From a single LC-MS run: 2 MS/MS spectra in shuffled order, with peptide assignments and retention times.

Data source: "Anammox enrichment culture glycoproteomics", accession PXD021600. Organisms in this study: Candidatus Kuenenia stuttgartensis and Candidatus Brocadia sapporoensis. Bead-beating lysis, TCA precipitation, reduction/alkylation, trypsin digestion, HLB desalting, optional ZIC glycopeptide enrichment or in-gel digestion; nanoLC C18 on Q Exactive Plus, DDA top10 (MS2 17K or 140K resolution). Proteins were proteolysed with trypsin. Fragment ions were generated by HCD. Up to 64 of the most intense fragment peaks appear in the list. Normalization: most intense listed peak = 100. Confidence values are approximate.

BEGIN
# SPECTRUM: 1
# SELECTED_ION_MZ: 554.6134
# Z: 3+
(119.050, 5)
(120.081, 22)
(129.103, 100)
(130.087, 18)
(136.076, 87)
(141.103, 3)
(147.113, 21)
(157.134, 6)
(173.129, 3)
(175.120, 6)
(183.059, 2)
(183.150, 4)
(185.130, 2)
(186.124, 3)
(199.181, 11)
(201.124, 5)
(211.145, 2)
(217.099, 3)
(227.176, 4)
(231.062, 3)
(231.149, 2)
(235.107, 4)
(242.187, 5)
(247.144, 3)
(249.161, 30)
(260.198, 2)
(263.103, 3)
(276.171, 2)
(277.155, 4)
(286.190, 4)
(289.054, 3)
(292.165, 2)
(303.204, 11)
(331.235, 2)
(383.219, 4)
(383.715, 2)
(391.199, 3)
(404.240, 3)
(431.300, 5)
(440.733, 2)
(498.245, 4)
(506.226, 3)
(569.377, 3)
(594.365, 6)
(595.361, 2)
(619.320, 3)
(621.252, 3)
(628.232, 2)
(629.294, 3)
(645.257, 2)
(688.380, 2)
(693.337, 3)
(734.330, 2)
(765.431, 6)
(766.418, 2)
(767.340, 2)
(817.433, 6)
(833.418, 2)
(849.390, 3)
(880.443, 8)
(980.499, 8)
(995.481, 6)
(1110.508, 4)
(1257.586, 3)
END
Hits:
1. YLKFDN[Deamidated]DGNYKGVK	98%
Annotation: 120.081 [imm. F], 129.103 [y1-H2O], 130.087 [y1-NH3], 136.076 [imm. Y], 147.113 [y1], 186.124 [internal-KG], 231.062 [internal-DN[Deamidated]], 235.107 [internal-FD-CO], 242.187 [internal-LK], 249.161 [a2], 263.103 [internal-FD], 276.171 [internal-KF], 277.155 [b2], 292.165 [internal-YK], 303.204 [y3], 383.219 [y7^2], 391.199 [internal-KFD], 431.300 [y4], 440.733 [y8^2], 498.245 [y9^2], 506.226 [internal-KFDN[Deamidated]], 594.365 [y5], 629.294 [y11^2], 693.337 [y12^2], 765.431 [y7], 880.443 [y8], 995.481 [y9], 1110.508 [y10], 1257.586 [y11]
Eluted at 41.6 min

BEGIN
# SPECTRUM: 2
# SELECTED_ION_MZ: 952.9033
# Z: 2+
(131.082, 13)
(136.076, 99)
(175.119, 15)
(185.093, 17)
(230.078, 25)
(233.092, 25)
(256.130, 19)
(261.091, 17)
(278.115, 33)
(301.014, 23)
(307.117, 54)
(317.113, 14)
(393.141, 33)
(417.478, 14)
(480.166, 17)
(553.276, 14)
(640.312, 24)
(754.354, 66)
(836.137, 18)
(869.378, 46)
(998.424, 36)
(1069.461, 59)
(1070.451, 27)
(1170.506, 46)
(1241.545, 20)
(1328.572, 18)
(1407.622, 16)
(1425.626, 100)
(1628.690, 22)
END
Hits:
1. YNDSPSATAEDNSTNYR	99%
Annotation: 136.076 [imm. Y], 175.119 [y1], 185.093 [internal-SP], 230.078 [internal-ND], 256.130 [internal-PSA], 261.091 [b2-NH3], 278.115 [b2], 393.141 [b3], 553.276 [y4], 640.312 [y5], 754.354 [y6], 869.378 [y7], 998.424 [y8], 1069.461 [y9], 1170.506 [y10], 1241.545 [y11], 1328.572 [y12], 1407.622 [y13-H2O], 1425.626 [y13]
Eluted at 37.3 min